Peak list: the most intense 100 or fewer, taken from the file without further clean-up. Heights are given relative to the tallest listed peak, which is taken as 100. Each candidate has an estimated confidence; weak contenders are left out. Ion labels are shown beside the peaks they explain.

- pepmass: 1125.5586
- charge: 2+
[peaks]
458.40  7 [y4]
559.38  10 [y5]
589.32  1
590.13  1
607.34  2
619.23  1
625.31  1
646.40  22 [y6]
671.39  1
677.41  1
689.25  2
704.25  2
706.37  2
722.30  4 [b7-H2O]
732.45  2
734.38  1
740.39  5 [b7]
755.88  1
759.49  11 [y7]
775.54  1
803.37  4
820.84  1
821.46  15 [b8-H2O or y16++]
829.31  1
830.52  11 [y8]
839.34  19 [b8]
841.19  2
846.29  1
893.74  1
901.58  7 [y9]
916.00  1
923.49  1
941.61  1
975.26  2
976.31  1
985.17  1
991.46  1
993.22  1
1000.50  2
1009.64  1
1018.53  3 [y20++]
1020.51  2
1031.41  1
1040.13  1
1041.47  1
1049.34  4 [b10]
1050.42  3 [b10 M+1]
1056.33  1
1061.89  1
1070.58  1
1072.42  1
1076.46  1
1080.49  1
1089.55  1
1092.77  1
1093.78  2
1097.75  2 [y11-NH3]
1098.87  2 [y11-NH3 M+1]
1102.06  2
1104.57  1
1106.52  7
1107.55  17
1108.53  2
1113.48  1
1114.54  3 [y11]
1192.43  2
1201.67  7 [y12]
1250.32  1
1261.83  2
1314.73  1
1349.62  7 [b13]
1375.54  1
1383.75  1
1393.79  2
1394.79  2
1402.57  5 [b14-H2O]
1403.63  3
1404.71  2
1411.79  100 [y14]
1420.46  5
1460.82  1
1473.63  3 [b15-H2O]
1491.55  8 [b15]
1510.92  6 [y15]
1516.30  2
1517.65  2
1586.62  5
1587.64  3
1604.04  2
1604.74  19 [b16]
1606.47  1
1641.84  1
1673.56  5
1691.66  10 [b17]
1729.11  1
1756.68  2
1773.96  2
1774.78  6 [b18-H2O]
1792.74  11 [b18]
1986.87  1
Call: VDSYGSMVPISNVAALSTPDAR
Est. probability: 99%
Elemental formula: C96H156N26O34S; Theoretical neutral mass: 2249.0998 Da; Mass error: +1.3 ppm; Protein: Ribosome-recycling factor (frr, Q8A5J0); Residues: 44-65; Organism: Bacteroides thetaiotaomicron; Observed mass: 2249.103 Da

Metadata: Biological source: Bacteroides thetaiotaomicron. Cells harvested in mid-exponential phase; soluble proteome by sonication, then SDS-PAGE with 10 gel slices and trypsin digestion; nano-UPLC C18 reversed-phase on LTQ-Orbitrap. Cleavage enzyme: trypsin. What were the spectra measured on? LTQ Orbitrap Classic. Fragment m/z values are accurate only to about 0.5.